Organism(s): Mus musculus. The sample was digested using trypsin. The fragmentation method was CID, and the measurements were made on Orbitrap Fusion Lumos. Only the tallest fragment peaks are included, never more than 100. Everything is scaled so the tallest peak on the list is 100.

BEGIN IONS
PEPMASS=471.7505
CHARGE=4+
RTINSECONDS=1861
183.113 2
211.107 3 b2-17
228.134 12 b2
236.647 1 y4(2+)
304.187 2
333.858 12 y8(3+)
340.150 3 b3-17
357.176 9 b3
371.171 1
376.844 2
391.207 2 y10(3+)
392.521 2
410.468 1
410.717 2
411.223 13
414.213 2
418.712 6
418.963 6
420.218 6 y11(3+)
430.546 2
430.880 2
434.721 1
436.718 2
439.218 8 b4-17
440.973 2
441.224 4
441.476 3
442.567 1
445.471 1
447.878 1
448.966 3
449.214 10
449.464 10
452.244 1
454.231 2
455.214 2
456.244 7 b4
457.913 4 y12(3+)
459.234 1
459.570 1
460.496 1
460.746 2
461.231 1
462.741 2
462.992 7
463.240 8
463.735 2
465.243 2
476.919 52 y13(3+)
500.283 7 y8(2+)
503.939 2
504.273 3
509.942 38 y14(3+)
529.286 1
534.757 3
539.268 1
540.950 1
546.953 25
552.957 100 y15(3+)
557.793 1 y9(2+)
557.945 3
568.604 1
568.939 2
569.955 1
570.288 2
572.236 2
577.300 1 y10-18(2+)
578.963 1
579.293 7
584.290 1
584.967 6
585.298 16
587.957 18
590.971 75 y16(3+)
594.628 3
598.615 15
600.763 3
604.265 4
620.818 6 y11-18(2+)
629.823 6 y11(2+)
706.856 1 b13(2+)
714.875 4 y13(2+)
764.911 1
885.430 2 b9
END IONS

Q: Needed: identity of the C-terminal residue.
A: Arginine, i.e. R.

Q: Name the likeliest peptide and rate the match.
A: INEVGLSGDHRPHPTVR (99%)